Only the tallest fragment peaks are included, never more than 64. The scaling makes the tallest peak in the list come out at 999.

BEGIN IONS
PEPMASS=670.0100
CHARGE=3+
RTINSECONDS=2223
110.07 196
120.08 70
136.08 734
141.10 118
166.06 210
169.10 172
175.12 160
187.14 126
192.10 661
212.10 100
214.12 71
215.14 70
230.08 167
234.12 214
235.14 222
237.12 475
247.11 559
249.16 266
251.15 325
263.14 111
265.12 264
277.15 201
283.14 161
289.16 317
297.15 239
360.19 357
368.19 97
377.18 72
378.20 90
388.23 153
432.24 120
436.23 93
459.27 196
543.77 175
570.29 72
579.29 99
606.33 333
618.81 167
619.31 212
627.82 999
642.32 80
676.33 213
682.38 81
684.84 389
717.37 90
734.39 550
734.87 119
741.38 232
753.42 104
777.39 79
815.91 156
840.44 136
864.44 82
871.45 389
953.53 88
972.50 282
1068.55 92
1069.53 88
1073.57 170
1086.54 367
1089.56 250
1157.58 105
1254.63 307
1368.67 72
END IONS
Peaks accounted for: 175.12 is y1 +R; 289.16 is y3 +GG; 388.23 is y4 +V; 459.27 is y5 +A; 606.33 is y6 +F; 734.39 is y7 +Q; 871.45 is y8 +H; 436.23 is y8^2; 972.50 is y9 +T; 1086.54 is y10 +N; 543.77 is y10^2; 1157.58 is y11 +A; 579.29 is y11^2; 1254.63 is y12 +P; 627.82 is y12^2; 1368.67 is y13 +N; 684.84 is y13^2; 815.91 is y15^2 +YV; 265.12 is b2 +YT; 378.20 is b3 +I; 717.37 is y7-NH3; 570.29 is y11-H2O^2; 618.81 is y12-H2O^2; 619.31 is y12-NH3^2; 676.33 is y13-NH3^2; 247.11 is b2-H2O; 360.19 is b3-H2O; 237.12 is a2; 141.10 is internal-PA-CO; 169.10 is internal-PA; 187.14 is internal-TI-CO; 212.10 is internal-NP; 214.12 is internal-VN; 215.14 is internal-TI; 235.14 is internal-YV-CO; 249.16 is internal-IY-CO; 263.14 is internal-YV; 277.15 is internal-IY; 283.14 is internal-NPA; 377.18 is internal-YVN; 110.07 is imm. H; 120.08 is imm. F; 136.08 is imm. Y
Candidates, best first: {"YTIYVNPANTHQFAVGGR": "90%"}
Mods: none; Molecular formula: C91H134N26O26; Calculated monoisotopic mass: 2006.9963 Da; Share of listed intensity explained: 74%; Protein's organism: Homo sapiens; Order not shown by the fragments: Y1-T2, Y4-V5

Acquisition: Source organism: Homo sapiens. The method of fragmentation was HCD.